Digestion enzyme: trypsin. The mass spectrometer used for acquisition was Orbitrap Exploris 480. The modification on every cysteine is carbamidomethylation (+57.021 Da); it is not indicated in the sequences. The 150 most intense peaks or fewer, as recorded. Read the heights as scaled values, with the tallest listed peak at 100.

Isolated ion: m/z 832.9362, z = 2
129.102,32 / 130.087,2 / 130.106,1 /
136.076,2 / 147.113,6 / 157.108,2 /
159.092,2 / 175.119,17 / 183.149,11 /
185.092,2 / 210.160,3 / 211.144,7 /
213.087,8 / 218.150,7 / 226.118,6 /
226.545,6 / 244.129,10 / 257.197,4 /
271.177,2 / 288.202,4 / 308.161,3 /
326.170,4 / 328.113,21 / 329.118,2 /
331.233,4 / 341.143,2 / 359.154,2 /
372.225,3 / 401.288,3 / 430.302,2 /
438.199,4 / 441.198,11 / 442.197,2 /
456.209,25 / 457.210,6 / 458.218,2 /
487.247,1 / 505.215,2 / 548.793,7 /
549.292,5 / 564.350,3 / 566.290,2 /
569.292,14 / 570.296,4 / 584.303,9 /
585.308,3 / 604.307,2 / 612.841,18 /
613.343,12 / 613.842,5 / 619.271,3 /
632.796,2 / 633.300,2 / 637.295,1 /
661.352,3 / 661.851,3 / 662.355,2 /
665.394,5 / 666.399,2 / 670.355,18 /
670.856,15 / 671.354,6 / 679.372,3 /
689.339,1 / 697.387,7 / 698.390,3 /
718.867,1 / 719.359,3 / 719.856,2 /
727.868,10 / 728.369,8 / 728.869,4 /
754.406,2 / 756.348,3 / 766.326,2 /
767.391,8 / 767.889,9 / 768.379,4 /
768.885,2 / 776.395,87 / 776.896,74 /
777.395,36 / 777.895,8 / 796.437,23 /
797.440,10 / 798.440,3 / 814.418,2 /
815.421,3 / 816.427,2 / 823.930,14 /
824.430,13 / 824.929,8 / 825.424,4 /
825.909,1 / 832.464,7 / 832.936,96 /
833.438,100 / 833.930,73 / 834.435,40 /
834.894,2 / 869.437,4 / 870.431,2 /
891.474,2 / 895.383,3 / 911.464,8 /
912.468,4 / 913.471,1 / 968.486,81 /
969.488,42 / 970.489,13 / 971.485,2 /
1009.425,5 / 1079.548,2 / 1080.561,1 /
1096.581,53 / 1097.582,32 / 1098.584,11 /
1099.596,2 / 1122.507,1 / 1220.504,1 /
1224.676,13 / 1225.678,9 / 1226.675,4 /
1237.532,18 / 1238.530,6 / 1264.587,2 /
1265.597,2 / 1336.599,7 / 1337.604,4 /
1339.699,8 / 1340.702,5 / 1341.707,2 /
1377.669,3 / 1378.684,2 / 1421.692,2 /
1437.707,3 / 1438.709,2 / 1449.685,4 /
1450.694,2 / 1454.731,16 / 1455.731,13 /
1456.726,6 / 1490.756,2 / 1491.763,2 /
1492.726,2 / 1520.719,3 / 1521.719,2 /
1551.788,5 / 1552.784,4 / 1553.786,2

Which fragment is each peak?
y1 175.119 | y2 288.202 | y3 401.288 | y4 564.350 | y5 665.394 | y6 796.437 | y7 911.464 | y8 968.486 | y9 1096.581 | y9++ 548.793 | y10 1224.676 | y10++ 612.841 | y11 1339.699 | y11++ 670.355 | y12 1454.731 | y12++ 727.868 | y13 1551.788 | y13++ 776.395 | b2 211.144 | b3 326.170 | b4 441.198 | b5 569.292 | b6 697.387 | b7 754.406 | b8 869.437 | b11 1264.587 | b11++ 632.796 | b12 1377.669 | b12++ 689.339 | b13 1490.756 | y1-H2O 157.108 | y2-NH3 271.177 | y9-NH3 1079.548 | y11-H2O++ 661.352 | y12-NH3 1437.707 | y12-H2O++ 718.867 | y12-NH3++ 719.359 | y13-H2O++ 767.391 | b3-H2O 308.161 | b6-H2O 679.372 | a2 183.149 | prec-H2O++ 823.930 | prec++ 832.936 | int. PD-CO 185.092 | int. PD 213.087 | int. DK 244.129 | int. KK 257.197 | int. PDD 328.113 | int. DDK 359.154 | int. DKK 372.225 | int. PDDK 456.209 | int. DDKK 487.247 | int. PDDKK 584.303 | immonium Y 136.076 | int. PDD M+1 329.118 | b4 M+1 442.197 | int. PDDK M+1 457.210 | y9++ M+1 549.292 | b5 M+1 570.296 | int. PDDKK M+1 585.308 | y10++ M+1 613.343 | y10++ M+2 613.842 | b11++ M+1 633.300 | y11-H2O++ M+1 661.851 | y11-H2O++ M+2 662.355 | y5 M+1 666.399 | y11++ M+1 670.856 | y11++ M+2 671.354 | b6 M+1 698.390 | y12-NH3++ M+1 719.856 | y12++ M+1 728.369 | y12++ M+2 728.869 | y13-H2O++ M+1 767.889 | y13++ M+1 776.896 | y13++ M+2 777.395 | y13++ M+3 777.895 | y6 M+1 797.440 | y6 M+2 798.440 | prec-H2O++ M+1 824.430 | prec-H2O++ M+2 824.929 | prec-H2O++ M+3 825.424 | prec++ M+1 833.438 | y7 M+1 912.468 | y7 M+2 913.471 | y8 M+1 969.488 | y8 M+2 970.489 | y8 M+3 971.485 | y9 M+1 1097.582 | y9 M+2 1098.584 | y9 M+3 1099.596 | y10 M+1 1225.678 | y10 M+2 1226.675 | b11 M+1 1265.597 | y11 M+1 1340.702 | y11 M+2 1341.707 | b12 M+1 1378.684 | y12-NH3 M+1 1438.709 | y12 M+1 1455.731 | y12 M+2 1456.726 | b13 M+1 1491.763 | y13 M+1 1552.784 | y13 M+2 1553.786

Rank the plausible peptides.
IPDDKKGDMTYILR
Certainty: 0.99

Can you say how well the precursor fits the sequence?
Theoretical m/z = 832.9374, thus error = -1.5 ppm.